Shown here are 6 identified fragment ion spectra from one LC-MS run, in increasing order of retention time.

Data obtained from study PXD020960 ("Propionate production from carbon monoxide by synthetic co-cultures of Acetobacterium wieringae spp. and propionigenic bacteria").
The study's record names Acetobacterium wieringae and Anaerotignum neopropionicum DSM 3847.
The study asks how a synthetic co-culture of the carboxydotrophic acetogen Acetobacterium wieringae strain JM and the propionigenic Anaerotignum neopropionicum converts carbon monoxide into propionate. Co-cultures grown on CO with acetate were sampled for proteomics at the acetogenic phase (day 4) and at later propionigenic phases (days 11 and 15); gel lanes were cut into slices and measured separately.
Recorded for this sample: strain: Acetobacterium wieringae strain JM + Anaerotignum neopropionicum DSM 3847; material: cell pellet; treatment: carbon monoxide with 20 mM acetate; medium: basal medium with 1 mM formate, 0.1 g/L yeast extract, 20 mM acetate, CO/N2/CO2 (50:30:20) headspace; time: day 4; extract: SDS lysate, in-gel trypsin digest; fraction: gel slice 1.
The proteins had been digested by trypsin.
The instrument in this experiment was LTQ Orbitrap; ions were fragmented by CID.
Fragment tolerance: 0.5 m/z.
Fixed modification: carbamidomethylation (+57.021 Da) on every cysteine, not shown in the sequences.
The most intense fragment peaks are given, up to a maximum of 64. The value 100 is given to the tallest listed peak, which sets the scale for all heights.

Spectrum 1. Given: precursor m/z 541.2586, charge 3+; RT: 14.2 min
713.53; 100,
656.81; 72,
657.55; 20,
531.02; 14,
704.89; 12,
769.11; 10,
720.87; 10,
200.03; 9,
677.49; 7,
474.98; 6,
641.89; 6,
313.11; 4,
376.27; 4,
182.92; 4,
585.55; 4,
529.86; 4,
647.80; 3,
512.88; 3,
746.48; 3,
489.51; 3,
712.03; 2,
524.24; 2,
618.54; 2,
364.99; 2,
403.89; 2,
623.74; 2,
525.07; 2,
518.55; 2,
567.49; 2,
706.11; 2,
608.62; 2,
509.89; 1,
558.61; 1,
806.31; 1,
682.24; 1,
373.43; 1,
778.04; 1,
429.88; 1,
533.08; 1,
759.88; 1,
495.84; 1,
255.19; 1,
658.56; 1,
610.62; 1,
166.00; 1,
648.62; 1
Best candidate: ANKENSTMQEISNR (90%)
Identified fragments: 376.27 is y3, 489.51 is y4, 618.54 is y5, 746.48 is y6

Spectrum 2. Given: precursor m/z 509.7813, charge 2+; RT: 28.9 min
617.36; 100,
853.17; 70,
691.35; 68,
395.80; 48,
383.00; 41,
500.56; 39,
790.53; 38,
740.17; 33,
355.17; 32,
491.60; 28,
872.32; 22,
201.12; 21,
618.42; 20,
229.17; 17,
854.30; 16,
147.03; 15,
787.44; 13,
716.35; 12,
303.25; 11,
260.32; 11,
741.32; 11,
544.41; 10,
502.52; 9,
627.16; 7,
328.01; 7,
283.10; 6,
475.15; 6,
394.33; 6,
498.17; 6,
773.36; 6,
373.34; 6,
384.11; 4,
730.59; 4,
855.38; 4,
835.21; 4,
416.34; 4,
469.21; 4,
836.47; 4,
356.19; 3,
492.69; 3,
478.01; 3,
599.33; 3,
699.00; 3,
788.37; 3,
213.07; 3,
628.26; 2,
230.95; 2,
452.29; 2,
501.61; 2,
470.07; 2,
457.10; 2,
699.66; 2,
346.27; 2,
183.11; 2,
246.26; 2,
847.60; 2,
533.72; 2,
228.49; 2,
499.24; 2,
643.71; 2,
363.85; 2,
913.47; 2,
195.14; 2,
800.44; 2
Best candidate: DLVM[Oxidation]QLGVK (90%)
Identified fragments: 147.03 is y1, 201.12 is a2, 229.17 is b2, 246.26 is y2, 303.25 is y3, 328.01 is b3, 346.27 is y6++, 395.80 is y7++, 416.34 is y4, 452.29 is y8++, 457.10 is b4-H2O, 475.15 is b4, 500.56 is precursor-H2O++, 544.41 is y5, 691.35 is y6, 716.35 is b6, 790.53 is y7, 872.32 is b8

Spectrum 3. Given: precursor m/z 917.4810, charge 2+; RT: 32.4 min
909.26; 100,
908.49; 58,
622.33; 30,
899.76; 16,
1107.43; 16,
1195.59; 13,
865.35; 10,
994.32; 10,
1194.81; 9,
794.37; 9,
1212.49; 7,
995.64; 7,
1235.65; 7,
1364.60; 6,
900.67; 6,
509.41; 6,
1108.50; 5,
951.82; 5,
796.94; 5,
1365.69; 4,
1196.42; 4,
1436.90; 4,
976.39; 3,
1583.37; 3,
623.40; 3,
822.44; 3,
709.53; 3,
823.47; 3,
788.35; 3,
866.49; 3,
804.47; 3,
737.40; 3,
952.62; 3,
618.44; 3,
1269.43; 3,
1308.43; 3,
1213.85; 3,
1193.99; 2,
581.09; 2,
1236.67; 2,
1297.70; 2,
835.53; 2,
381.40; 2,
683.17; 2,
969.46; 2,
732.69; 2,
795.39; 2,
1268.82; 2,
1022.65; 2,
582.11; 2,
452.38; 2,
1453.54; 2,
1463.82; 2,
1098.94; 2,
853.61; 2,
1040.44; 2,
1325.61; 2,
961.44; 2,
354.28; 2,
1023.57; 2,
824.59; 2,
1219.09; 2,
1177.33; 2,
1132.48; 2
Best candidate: QIEVEKLEAGDIGAFSK (99%)
Identified fragments: 581.09 is b5-H2O, 618.44 is y12++, 622.33 is y6, 623.40 is y6 isotope, 737.40 is y7, 794.37 is y8, 795.39 is y8 isotope, 796.94 is y15++, 822.44 is b7-H2O, 865.35 is y9, 866.49 is y9 isotope, 908.49 is precursor-H2O++, 909.26 is precursor-NH3++, 969.46 is b8, 976.39 is y10-H2O, 994.32 is y10, 1022.65 is b9-H2O, 1040.44 is b9, 1107.43 is y11, 1108.50 is y11 isotope, 1195.59 is b11-NH3, 1196.42 is b11-NH3 isotope, 1212.49 is b11, 1235.65 is y12, 1236.67 is y12 isotope, 1297.70 is a12, 1325.61 is b12

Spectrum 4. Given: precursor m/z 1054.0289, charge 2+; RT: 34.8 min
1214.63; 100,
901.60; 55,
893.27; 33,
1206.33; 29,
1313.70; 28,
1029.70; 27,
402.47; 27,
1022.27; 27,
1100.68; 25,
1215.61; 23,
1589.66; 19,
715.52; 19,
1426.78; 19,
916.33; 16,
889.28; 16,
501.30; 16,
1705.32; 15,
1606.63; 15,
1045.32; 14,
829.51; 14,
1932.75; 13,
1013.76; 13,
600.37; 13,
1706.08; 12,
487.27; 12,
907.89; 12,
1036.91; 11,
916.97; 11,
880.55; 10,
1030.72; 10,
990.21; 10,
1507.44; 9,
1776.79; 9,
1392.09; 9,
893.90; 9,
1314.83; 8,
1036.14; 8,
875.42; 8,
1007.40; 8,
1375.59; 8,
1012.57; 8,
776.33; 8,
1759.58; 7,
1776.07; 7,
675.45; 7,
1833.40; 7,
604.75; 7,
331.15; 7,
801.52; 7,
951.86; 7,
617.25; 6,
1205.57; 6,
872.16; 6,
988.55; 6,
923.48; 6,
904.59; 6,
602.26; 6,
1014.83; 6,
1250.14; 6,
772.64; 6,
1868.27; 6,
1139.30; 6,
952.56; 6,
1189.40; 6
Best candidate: AM[Oxidation]LGEYLVNAQGEDVVAGVR (99%)
Identified fragments: 331.15 is y3, 402.47 is y4, 501.30 is y5, 600.37 is y6, 715.52 is y7, 776.33 is b7-H2O, 875.42 is b8-H2O, 893.27 is b8, 901.60 is y9, 1007.40 is b9, 1012.57 is y10-NH3, 1029.70 is y10, 1030.72 is y10 isotope, 1045.32 is precursor-H2O++, 1100.68 is y11, 1189.40 is b11-NH3, 1214.63 is y12, 1215.61 is y12 isotope, 1313.70 is y13, 1314.83 is y13 isotope, 1375.59 is b13-NH3, 1426.78 is y14, 1507.44 is b14, 1589.66 is y15 or b15-NH3, 1606.63 is b15, 1776.07 is y17, 1776.79 is b17, 1932.75 is b19

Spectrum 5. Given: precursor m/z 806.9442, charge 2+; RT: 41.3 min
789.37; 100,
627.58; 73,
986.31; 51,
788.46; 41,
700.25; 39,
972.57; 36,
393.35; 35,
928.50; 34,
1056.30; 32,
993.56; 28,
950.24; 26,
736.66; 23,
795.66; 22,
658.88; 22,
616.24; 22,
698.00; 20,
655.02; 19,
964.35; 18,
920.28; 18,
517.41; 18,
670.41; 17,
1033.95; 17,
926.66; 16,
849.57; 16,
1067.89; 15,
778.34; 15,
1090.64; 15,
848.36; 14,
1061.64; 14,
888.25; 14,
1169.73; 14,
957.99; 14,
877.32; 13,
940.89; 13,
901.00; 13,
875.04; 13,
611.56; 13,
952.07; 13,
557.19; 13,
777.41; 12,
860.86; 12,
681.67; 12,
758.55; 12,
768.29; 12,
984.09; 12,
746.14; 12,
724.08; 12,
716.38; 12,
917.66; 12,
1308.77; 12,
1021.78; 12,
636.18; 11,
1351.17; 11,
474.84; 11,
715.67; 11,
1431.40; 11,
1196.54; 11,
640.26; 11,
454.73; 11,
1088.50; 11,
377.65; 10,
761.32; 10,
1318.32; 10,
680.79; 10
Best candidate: AVSDAIQLGMPLIER (90%)
Identified fragments: 557.19 is b6, 627.58 is y5, 758.55 is y6, 928.50 is y8, 986.31 is b10, 1056.30 is y9, 1169.73 is y10, 1196.54 is b12

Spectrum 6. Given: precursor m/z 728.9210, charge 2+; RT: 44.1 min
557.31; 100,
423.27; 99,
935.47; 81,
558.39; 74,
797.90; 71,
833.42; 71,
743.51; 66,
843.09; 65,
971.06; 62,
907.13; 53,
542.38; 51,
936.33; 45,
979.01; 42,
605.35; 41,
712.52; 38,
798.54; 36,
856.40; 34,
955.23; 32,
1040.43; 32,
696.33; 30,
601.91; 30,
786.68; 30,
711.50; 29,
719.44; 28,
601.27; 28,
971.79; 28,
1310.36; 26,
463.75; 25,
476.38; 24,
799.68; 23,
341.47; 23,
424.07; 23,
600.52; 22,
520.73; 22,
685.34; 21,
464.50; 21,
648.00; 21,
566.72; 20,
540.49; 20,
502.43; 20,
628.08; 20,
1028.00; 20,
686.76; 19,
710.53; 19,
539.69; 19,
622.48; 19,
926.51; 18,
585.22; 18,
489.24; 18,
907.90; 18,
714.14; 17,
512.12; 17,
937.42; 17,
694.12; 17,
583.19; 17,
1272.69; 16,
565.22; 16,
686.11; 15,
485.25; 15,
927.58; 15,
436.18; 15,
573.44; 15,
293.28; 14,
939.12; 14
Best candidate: IADETALGLAEILK (99%)
Identified fragments: 464.50 is y9++, 485.25 is y4-NH3, 502.43 is y4, 512.12 is b5-H2O, 573.44 is y5, 583.19 is b6-H2O, 601.27 is b6, 696.33 is b7-H2O, 714.14 is b7, 743.51 is y7, 856.40 is y8, 955.23 is b10, 1272.69 is y12